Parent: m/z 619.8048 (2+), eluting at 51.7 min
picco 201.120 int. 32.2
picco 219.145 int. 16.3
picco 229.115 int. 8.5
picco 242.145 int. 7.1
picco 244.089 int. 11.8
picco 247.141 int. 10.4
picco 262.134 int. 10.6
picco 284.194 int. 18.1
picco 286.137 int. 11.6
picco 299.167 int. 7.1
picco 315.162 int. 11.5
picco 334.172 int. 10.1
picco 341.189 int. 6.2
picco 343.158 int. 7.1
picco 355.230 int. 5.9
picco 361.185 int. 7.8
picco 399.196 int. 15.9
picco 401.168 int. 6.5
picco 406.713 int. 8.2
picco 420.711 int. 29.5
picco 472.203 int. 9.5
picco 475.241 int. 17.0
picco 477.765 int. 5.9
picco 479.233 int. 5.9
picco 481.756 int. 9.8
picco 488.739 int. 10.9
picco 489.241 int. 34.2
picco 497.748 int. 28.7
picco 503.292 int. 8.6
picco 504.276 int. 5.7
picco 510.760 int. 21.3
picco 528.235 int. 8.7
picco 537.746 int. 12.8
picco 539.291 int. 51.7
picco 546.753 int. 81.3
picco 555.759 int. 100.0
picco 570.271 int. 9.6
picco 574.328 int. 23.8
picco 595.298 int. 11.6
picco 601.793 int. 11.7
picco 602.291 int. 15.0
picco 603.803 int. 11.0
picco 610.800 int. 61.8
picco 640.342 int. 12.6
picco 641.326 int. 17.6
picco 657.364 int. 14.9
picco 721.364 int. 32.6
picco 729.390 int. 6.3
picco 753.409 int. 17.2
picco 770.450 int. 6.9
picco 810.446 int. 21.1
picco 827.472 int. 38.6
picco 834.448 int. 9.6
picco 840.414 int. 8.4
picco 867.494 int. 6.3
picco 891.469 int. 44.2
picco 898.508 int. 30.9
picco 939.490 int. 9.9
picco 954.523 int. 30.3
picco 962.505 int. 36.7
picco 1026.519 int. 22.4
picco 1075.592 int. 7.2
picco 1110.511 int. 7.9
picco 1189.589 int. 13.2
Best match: no peptide assigned

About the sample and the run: Species: Pseudomonas phage LUZ19. The enzyme used for digestion was trypsin. MS/MS acquired on impact II.